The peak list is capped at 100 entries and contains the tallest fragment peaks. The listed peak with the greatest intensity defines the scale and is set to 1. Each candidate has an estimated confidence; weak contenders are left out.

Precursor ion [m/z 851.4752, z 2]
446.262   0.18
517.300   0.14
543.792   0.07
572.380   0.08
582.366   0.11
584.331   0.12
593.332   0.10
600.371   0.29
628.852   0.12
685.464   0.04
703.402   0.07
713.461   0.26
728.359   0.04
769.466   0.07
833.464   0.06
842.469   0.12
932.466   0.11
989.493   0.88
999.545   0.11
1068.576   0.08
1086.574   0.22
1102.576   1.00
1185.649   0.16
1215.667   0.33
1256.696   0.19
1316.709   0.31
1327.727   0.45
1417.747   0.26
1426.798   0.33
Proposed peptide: KGVTTIIGGGDSVAAVEK
Certainty: very strong, 99%
Other contenders: none found
Modified residues: none | Molecular formula: C73H128N20O26 | Bonds covered: 12 of 17 | Precursor neutral mass: 1700.936 Da | Residues whose order the peaks leave open: K1-V3, G9-D11, E17-K18
Peak labels: 446.262 y4+; 517.300 y5+; 543.792 b12++; 572.380 a6+; 582.366 b6-H2O+; 584.331 b13-H2O++; 593.332 b13++; 600.371 b6+; 628.852 b14++; 685.464 a7+; 703.402 y7+; 713.461 b7+; 842.469 prec-H2O++; 932.466 y10+; 989.493 y11+; 999.545 b11+; 1068.576 b12-H2O+; 1086.574 b12+; 1102.576 y12+; 1185.649 b13+; 1215.667 y13+; 1256.696 b14+; 1316.709 y14+; 1327.727 b15+; 1417.747 y15+; 1426.798 b16+

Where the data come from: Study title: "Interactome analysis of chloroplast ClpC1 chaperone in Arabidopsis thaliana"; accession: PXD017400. Taxonomy: Arabidopsis thaliana. Experimental condition: material: rosette leaf, StrepTactin affinity eluate. The peptides come from proteins digested with trypsin. These spectra were measured on Q Exactive.